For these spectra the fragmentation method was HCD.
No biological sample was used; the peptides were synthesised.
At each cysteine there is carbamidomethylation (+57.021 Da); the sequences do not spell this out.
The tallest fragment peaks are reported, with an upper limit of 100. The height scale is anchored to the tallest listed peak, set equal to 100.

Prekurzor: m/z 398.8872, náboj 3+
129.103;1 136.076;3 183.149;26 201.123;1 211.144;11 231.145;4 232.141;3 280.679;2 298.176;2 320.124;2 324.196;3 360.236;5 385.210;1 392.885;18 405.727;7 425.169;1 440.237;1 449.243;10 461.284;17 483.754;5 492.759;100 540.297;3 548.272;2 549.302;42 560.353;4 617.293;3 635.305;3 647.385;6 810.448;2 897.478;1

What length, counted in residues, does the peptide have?
11 residues.

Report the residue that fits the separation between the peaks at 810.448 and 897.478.
A residue mass of 87.032, that of serine (S), matches the observed gap of 87.030.

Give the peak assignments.
- y9(2+), 492.759
- y10(2+), 549.302
- a2, 183.149
- prec-H2O(3+), 392.885
- y4, 461.284
- b2, 211.144
- y8(2+), 449.243
- y7(2+), 405.727
- y6, 647.385
- y9-H2O(2+), 483.754
- y3, 360.236
- y4(2+), 231.145
- y5, 560.353
- y10-H2O(2+), 540.297
- b6, 635.305
- y2, 232.141
- y6(2+), 324.196
- b6-H2O, 617.293
- Y immonium, 136.076
- y7, 810.448
- y5(2+), 280.679
- b3, 298.176
- b5, 548.272
- y8, 897.478
- y8-H2O(2+), 440.237
- int(LS), 201.123
- int(SSYS), 425.169
- b4, 385.210

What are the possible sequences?
PLSSYSVTKGR
Match probability: 99%
Close rivals: -

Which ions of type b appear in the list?
b2, b3, b4, b5 and b6.

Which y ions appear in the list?
y2, y3, y4, y5, y6, y7, y8, y9 and y10.

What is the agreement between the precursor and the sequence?
Since the calculated m/z is 398.8874, the error works out to -0.6 ppm.

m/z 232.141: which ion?
The annotation at m/z 232.141 is y2, which stands for the last 2 residues (GR), charge 1+.